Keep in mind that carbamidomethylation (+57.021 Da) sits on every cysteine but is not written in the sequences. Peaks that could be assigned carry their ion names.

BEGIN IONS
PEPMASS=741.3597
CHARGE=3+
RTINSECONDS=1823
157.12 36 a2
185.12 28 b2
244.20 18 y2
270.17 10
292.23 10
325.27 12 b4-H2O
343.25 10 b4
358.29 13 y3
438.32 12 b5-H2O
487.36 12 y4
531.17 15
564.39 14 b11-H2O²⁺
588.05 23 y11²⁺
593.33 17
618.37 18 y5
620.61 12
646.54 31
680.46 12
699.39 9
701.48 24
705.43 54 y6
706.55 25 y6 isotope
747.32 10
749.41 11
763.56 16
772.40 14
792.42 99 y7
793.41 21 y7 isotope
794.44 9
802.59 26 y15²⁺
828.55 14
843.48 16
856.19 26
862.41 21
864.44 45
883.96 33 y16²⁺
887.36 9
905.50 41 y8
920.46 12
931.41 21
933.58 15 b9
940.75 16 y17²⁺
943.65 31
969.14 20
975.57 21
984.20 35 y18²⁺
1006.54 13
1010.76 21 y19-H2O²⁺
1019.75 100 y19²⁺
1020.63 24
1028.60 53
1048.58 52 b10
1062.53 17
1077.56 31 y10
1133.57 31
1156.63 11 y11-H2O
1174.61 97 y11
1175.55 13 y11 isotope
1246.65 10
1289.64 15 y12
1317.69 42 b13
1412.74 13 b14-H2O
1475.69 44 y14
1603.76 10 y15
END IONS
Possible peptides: {"AIASIYKGEDPGDLSSMENPK": "99%"}
Intensity explained: 63% | Bonds covered: 16 of 20 | Neutral mass: 2221.057 Da

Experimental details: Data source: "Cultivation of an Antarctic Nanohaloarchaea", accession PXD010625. Conditions of this sample: run type: fraction series; organism: Candidatus Nanohaloarchaeum antarcticus with Halorubrum lacusprofundi (enrichment co-culture); material: cells (whole cell protein extract); extract: SDS-PAGE gel slice, in-gel trypsin digest; fraction: gel slice 95-175 kDa. Cleavage enzyme: trypsin. Recorded on Orbitrap Fusion Lumos. Fragment masses are of low resolution, good to about 0.5 m/z.